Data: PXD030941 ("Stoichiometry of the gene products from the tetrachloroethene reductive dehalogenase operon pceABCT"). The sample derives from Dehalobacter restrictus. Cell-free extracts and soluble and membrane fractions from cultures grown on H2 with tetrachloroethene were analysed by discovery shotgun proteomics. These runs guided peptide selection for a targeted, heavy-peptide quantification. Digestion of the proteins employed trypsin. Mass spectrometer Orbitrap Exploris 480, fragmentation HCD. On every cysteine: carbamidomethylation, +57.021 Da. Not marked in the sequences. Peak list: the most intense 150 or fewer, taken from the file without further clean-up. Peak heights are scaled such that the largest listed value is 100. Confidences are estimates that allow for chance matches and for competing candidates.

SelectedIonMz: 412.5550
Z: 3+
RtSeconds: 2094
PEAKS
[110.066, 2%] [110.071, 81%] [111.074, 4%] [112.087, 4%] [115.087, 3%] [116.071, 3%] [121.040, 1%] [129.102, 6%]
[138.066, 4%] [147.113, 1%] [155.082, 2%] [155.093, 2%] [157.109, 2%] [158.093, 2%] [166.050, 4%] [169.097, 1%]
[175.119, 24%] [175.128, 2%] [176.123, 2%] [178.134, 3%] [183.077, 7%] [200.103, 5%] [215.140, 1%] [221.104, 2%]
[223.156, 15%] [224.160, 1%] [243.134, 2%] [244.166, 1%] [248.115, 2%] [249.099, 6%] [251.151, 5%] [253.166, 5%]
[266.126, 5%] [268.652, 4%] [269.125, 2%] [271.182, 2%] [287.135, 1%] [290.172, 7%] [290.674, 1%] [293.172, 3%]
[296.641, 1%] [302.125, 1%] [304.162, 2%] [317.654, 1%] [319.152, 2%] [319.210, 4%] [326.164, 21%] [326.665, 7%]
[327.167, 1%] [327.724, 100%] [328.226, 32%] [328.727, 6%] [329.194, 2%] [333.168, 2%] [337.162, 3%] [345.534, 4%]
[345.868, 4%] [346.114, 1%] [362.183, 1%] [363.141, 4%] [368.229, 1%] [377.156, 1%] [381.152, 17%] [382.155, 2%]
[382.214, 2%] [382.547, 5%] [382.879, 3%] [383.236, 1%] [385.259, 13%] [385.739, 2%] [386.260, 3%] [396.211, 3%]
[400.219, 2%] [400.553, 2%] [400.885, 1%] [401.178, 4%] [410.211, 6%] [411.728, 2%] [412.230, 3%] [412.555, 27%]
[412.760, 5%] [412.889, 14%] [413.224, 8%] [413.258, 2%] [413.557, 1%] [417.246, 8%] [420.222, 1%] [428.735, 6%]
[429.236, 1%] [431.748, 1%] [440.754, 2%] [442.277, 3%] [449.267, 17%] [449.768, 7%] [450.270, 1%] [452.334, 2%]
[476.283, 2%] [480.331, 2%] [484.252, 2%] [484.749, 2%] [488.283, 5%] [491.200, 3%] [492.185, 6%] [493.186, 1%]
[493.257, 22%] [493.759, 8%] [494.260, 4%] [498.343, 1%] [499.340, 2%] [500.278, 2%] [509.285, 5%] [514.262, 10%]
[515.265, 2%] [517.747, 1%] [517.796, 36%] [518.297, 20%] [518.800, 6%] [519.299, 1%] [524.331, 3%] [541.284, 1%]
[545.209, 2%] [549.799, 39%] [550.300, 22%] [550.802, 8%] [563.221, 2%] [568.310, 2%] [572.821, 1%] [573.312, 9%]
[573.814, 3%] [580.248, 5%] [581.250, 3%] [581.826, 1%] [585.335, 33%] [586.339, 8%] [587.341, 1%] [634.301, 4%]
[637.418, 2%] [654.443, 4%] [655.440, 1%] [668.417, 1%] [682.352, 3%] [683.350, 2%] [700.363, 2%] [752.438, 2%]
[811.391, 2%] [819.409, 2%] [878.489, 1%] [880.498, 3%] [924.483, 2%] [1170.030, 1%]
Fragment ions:
- 110.071: imm(H)
- 111.074: imm(H) 13C
- 112.087: imm(R-NH3)
- 157.109: y1-H2O
- 158.093: y1-NH3
- 169.097: int PA
- 175.119: y1
- 176.123: y1 13C
- 215.140: int IE-CO
- 223.156: a2
- 224.160: a2 13C
- 243.134: int IE
- 251.151: b2
- 268.652: b4++
- 287.135: y2-NH3
- 293.172: y5++
- 304.162: y2
- 317.654: b5-NH3++
- 326.164: b5++
- 326.665: b5++ 13C
- 327.167: b5++ 13C2
- 362.183: b3-H2O
- 400.219: y3-NH3
- 401.178: int ERD
- 410.211: b7++
- 412.555: precursor+++
- 412.889: precursor+++ 13C
- 413.224: precursor+++ 13C2
- 413.557: precursor+++ 13C3
- 417.246: y3
- 420.222: y7-NH3++
- 428.735: y7++
- 429.236: y7++ 13C
- 484.252: y8-H2O++
- 488.283: y4
- 493.257: y8++
- 493.759: y8++ 13C
- 494.260: y8++ 13C2
- 514.262: int IERD
- 515.265: int IERD 13C
- 541.284: y9-NH3++
- 549.799: y9++
- 550.300: y9++ 13C
- 550.802: y9++ 13C2
- 568.310: y5-NH3
- 585.335: y5
- 586.339: y5 13C
- 587.341: y5 13C2
- 634.301: b5-NH3
- 682.352: y6-H2O
- 683.350: y6-H2O 13C
- 700.363: y6
- 819.409: b7
What it could be:
- HIERDPALER | confident
Elemental formula: C52H86N18O17; Mass error: +1.1 ppm; Matched intensity: 48%; Protein match: AAA domain-containing protein (GQ588_02575, A0A857DFM6); Location: 330-339; Measured neutral mass: 1234.643 Da
Probably co-isolated: AQHQDIRPLR (3+), giving b2 200.103, b3 337.162, y3 385.259, b5 580.248, y5 654.443